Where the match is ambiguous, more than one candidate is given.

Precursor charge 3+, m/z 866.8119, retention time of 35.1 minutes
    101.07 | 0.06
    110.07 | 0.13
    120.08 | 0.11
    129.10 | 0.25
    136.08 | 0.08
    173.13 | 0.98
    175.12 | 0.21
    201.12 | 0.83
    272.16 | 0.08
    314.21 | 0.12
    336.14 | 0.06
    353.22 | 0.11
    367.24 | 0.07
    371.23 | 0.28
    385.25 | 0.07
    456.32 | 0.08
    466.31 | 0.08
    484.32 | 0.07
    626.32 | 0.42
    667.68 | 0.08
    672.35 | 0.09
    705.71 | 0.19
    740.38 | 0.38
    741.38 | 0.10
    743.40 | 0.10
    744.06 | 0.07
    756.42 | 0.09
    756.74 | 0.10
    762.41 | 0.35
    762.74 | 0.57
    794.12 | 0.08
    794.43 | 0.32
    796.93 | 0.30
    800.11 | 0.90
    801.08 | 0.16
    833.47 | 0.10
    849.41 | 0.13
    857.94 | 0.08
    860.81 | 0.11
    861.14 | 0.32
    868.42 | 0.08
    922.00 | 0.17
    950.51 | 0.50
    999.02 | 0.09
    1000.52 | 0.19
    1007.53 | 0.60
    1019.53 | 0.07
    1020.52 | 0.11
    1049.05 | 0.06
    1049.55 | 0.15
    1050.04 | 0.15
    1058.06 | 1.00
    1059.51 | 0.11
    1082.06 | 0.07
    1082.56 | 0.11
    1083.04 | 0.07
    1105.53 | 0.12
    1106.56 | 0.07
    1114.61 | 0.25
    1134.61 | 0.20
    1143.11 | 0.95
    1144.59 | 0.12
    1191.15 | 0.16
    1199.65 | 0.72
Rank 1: TVLGLTNGLHLGNLNALRDWGHAR, 90%
Modifications: none | Precursor mass error: +7.7 ppm | Bond coverage: 11 of 23 | Protein: GDP-mannose 4,6-dehydratase (gmd, Q72EX0) | Measured neutral mass: 2597.414 Da
Explained peaks:
    101.07 | 0.06 "unassigned"
    110.07 | 0.13 "Imm-H"
    120.08 | 0.11 "unassigned"
    129.10 | 0.25 "unassigned"
    136.08 | 0.08 "unassigned"
    173.13 | 0.98 "a2"
    175.12 | 0.21 "y1"
    201.12 | 0.83 "b2"
    272.16 | 0.08 "internal-GLT"
    314.21 | 0.12 "b3"
    336.14 | 0.06 "unassigned"
    353.22 | 0.11 "b4-H2O"
    367.24 | 0.07 "unassigned"
    371.23 | 0.28 "b4"
    385.25 | 0.07 "internal-LGLT"
    456.32 | 0.08 "a5"
    466.31 | 0.08 "b5-H2O"
    484.32 | 0.07 "b5"
    626.32 | 0.42 "y5"
    667.68 | 0.08 "unassigned"
    672.35 | 0.09 "unassigned"
    705.71 | 0.19 "unassigned"
    740.38 | 0.38 "y13 2+"
    741.38 | 0.10 "unassigned"
    743.40 | 0.10 "unassigned"
    744.06 | 0.07 "unassigned"
    756.42 | 0.09 "unassigned"
    756.74 | 0.10 "unassigned"
    762.41 | 0.35 "y21 3+"
    762.74 | 0.57 "y21 3+ isotope"
    794.12 | 0.08 "unassigned"
    794.43 | 0.32 "unassigned"
    796.93 | 0.30 "y14 2+"
    800.11 | 0.90 "y22 3+"
    801.08 | 0.16 "unassigned"
    833.47 | 0.10 "unassigned"
    849.41 | 0.13 "unassigned"
    857.94 | 0.08 "unassigned"
    860.81 | 0.11 "precursor-H2O 3+"
    861.14 | 0.32 "precursor-NH3 3+"
    868.42 | 0.08 "unassigned"
    922.00 | 0.17 "y16 2+"
    950.51 | 0.50 "y17 2+"
    999.02 | 0.09 "y18-NH3 2+"
    1000.52 | 0.19 "unassigned"
    1007.53 | 0.60 "y18 2+"
    1019.53 | 0.07 "unassigned"
    1020.52 | 0.11 "unassigned"
    1049.05 | 0.06 "y19-H2O 2+"
    1049.55 | 0.15 "y19-NH3 2+"
    1050.04 | 0.15 "unassigned"
    1058.06 | 1.00 "y19 2+"
    1059.51 | 0.11 "unassigned"
    1082.06 | 0.07 "unassigned"
    1082.56 | 0.11 "unassigned"
    1083.04 | 0.07 "unassigned"
    1105.53 | 0.12 "unassigned"
    1106.56 | 0.07 "unassigned"
    1114.61 | 0.25 "y20 2+"
    1134.61 | 0.20 "y21-NH3 2+"
    1143.11 | 0.95 "y21 2+"
    1144.59 | 0.12 "unassigned"
    1191.15 | 0.16 "y22-NH3 2+"
    1199.65 | 0.72 "y22 2+"

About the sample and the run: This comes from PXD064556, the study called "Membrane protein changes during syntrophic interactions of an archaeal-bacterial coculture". Species listed for the study: Nitratidesulfovibrio vulgaris str. Hildenborough and Methanococcus maripaludis S2. The sample: material: whole cells; medium: CCMA medium, anaerobic, 37 °C; time: stationary phase. Proteins were subjected to digestion with trypsin. The instrument was Orbitrap Exploris 480, and the fragmentation method was HCD.